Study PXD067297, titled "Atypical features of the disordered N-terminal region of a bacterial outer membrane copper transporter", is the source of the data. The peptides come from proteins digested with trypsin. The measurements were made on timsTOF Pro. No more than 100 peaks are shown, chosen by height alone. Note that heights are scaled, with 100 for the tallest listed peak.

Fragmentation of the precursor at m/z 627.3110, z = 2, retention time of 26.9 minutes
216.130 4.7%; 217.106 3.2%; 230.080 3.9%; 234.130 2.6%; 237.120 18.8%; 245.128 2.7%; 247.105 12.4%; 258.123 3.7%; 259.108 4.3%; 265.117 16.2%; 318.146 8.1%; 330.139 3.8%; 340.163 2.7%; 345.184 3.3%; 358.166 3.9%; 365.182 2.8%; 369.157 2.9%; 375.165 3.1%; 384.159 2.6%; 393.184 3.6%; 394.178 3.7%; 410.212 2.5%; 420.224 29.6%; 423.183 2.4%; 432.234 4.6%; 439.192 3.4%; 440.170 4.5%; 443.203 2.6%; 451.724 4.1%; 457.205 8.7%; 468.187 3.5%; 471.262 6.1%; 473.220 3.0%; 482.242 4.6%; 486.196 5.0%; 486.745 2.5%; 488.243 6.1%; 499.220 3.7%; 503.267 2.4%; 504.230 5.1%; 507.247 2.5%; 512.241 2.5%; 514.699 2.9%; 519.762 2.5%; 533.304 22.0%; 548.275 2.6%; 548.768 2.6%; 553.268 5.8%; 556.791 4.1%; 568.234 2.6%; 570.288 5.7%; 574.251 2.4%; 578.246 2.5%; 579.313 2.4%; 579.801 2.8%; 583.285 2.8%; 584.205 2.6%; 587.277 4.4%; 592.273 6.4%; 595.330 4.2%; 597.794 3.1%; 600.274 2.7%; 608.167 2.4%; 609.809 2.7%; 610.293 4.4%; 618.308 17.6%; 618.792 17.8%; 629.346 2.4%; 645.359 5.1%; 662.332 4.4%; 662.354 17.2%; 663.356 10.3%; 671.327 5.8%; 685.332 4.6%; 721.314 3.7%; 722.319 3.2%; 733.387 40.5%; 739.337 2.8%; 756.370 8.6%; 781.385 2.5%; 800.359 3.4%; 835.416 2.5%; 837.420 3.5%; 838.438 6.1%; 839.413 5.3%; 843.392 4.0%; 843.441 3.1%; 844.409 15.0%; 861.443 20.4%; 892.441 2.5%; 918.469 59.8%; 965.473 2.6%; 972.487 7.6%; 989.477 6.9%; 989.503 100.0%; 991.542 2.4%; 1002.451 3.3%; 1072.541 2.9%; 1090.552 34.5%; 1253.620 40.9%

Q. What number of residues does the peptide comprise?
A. Number of residues: 11.

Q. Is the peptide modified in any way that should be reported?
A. No, none.

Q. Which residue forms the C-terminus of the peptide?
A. Lysine, K.

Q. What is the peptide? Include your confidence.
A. YTAGQAEIWSK
Assignment confidence: 0.99

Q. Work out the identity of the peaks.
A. a2 237.12 | b2-H2O 247.11 | b2 265.12 | b3-H2O 318.15 | b4-H2O 375.17 | y3 420.22 | y9-NH3(2+) 486.75 | y4 533.30 | b6 592.27 | precursor-H2O(2+) 618.31 | precursor-NH3(2+) 618.79 | y5 662.35 | y5 isotope 663.36 | b7 721.31 | b7 isotope 722.32 | y6 733.39 | y7-H2O 843.44 | y7-NH3 844.41 | y7 861.44 | y8 918.47 | y9-NH3 972.49 | y9 989.50 | y10-H2O 1072.54 | y10 1090.55 | precursor 1253.62

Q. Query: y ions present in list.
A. y3, y4, y5, y6, y7, y8, y9 and y10.

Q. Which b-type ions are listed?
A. b2, b6 and b7.

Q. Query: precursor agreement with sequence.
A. The calculated value is m/z 627.3117, and the resulting error is -1.1 ppm.

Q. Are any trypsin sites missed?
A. None.